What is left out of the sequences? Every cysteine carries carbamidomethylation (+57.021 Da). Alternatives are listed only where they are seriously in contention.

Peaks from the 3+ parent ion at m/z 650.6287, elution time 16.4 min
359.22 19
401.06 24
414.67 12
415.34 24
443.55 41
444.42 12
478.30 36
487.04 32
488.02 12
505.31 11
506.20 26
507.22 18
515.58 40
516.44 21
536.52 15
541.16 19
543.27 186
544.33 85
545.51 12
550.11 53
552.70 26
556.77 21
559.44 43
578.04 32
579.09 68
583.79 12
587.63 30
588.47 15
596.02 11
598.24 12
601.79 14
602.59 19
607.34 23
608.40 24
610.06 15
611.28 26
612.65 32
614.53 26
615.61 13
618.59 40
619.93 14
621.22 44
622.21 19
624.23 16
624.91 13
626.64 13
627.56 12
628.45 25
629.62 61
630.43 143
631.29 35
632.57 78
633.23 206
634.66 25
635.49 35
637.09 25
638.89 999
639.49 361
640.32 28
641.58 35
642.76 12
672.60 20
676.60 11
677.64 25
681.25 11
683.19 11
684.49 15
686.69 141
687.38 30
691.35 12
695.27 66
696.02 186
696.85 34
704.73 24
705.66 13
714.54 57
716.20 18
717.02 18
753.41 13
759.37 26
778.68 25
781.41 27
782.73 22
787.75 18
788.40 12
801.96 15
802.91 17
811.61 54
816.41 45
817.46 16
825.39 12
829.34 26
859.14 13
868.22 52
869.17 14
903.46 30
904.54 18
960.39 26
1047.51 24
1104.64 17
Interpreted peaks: 543.27 is b5 | 544.33 is b5 13C | 630.43 is b6 | 631.29 is b6 13C
Interpretation: RSLSVSSEEEEPDDGWK - 90%
Mods: none
Molecular formula: C81H124N22O34
Calculated mass: 1948.8650 Da
Mass error: -0.4 ppm
Intensity explained: 10%
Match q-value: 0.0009
Protein's organism: Homo sapiens
Precursor neutral mass: 1948.864 Da

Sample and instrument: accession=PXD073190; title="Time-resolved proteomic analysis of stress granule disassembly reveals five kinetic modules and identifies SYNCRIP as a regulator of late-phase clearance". The biological source of the sample is Homo sapiens. Experimental condition: strain: HEK293T; material: stress granule cores (cells); genotype: Halo-FLAG-G3BP1 expression; treatment: sodium arsenite stress then recovery, VL1 UV crosslinking; dose: 300 µM arsenite, 30 min; extract: anti-FLAG immunoprecipitation of G3BP1-proximal proteins. Proteins were subjected to digestion with trypsin. Instrument used: LTQ Orbitrap. Fragmentation used: CID. Fragments were measured at unit resolution, so match them within 0.5 m/z.